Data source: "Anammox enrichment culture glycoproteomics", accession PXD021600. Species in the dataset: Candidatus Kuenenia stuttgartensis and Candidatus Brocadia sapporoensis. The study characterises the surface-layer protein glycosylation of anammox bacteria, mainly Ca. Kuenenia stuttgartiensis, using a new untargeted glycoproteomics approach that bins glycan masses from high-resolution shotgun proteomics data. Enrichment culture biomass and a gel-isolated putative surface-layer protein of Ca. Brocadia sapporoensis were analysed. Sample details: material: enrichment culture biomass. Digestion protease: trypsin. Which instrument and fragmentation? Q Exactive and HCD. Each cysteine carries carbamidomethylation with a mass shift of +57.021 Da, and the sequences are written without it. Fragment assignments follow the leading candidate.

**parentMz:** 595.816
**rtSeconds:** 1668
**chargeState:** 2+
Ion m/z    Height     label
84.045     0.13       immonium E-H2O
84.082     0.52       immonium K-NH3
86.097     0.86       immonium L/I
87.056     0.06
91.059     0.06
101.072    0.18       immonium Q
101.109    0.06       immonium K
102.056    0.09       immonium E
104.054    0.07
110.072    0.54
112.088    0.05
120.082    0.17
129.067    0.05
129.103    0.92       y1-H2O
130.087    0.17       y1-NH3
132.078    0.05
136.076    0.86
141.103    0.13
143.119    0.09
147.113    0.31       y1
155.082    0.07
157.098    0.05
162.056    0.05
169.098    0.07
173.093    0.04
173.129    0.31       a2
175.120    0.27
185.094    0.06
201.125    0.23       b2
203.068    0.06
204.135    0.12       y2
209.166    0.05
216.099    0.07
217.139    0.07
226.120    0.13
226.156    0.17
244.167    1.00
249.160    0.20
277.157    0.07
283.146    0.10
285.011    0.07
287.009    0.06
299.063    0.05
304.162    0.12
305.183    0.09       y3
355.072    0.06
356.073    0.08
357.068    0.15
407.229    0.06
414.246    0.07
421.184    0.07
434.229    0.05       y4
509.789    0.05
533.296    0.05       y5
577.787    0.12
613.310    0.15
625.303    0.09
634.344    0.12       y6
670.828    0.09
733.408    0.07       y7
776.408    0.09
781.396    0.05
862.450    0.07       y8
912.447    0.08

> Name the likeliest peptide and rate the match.
- LSQEVTVETGK (prob. 90%)